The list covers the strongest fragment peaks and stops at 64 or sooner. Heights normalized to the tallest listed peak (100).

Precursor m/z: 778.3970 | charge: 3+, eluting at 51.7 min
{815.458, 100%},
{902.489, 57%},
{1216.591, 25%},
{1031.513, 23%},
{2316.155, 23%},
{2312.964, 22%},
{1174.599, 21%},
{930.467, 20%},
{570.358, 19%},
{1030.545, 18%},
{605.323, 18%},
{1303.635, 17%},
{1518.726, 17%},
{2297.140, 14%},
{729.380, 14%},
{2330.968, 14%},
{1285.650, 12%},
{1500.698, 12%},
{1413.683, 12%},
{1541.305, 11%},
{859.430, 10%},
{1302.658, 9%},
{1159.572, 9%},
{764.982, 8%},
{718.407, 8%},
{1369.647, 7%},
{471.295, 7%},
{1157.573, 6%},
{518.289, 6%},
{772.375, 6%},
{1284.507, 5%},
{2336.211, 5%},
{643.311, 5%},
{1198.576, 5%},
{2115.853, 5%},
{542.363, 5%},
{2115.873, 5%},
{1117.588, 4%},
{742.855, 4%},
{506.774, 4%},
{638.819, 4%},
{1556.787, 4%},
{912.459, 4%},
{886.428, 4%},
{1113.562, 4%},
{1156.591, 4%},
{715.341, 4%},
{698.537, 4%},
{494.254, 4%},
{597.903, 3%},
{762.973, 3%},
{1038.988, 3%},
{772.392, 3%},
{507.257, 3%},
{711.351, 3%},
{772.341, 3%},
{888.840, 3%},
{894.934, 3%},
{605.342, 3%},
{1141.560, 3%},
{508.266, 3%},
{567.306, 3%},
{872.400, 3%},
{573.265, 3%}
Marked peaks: {"471.295": "b5", "506.774": "y9-H2O^2", "507.257": "b10-H2O^2", "518.289": "y4", "542.363": "a6", "570.358": "b6", "605.323": "y5", "643.311": "b13-H2O^2", "718.407": "y6", "772.392": "precursor-H2O^3", "815.458": "y7", "859.430": "b8", "902.489": "y8", "912.459": "b9-H2O", "930.467": "b9", "1030.545": "y9", "1031.513": "b10", "1117.588": "y10", "1141.560": "b11-H2O", "1156.591": "y11-H2O", "1157.573": "y11-NH3", "1159.572": "b11", "1174.599": "y11", "1198.576": "b12-H2O", "1216.591": "b12", "1302.658": "y12", "1303.635": "b13", "1413.683": "b14-H2O", "1500.698": "b15-H2O", "1518.726": "b15"}
Best candidate: KVGSVVC[Carbamidomethyl]EATQGSQSPLSETLR
Estimated confidence: 99%
Formula: C96H165N29O36S
Calculated mass: 2332.1693 Da
Error: -0.0 ppm
Matched intensity: 68%
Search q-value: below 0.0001
Measured neutral mass: 2332.169 Da

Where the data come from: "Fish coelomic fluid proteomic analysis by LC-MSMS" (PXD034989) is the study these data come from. For digestion, trypsin was used. Data were collected on timsTOF Pro.